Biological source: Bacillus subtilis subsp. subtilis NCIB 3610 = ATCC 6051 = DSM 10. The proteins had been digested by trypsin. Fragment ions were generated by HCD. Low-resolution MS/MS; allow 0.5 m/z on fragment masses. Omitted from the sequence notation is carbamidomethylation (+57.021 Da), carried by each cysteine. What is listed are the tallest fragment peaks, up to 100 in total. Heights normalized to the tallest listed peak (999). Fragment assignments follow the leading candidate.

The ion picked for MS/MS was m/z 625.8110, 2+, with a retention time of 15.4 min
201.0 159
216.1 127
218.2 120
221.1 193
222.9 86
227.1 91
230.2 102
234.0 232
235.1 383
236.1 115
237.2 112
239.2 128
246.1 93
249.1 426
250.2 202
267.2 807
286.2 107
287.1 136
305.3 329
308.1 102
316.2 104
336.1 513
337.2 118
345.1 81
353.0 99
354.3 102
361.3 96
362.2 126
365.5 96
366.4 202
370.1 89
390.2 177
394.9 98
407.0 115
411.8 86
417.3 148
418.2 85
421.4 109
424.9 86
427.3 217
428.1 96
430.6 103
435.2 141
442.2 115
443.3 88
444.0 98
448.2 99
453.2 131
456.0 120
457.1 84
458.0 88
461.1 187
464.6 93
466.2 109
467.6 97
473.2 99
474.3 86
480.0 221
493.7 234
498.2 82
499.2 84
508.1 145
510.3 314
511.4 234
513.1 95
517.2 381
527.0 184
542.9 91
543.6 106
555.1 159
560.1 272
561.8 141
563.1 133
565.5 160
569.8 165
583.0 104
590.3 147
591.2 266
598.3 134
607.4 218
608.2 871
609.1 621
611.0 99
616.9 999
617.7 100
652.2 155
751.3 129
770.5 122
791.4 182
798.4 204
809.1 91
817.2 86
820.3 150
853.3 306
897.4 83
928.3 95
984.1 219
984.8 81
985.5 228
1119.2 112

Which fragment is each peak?
p-H2O²⁺ at 616.9; b(2) at 267.2; b(3)-H2O at 336.1; b(2)-H2O at 249.1; y(3) at 305.3; y(2) at 234.0; y(7) at 798.4; b(7)-H2O at 791.4; b(4)-H2O at 435.2; b(4) at 453.2; a(2) at 239.2; y(4) at 442.2; b(3) at 354.3; b(8)-H2O at 928.3; y(8) at 897.4

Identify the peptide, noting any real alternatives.
1. EHSVENLHASK	0.99

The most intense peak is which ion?
The ion p-H2O²⁺ accounts for m/z 616.9: the whole peptide after loss of water.

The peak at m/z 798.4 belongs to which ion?
The peak at m/z 798.4 is the ion y(7), which here means the last 7 residues (ENLHASK), charge 1+.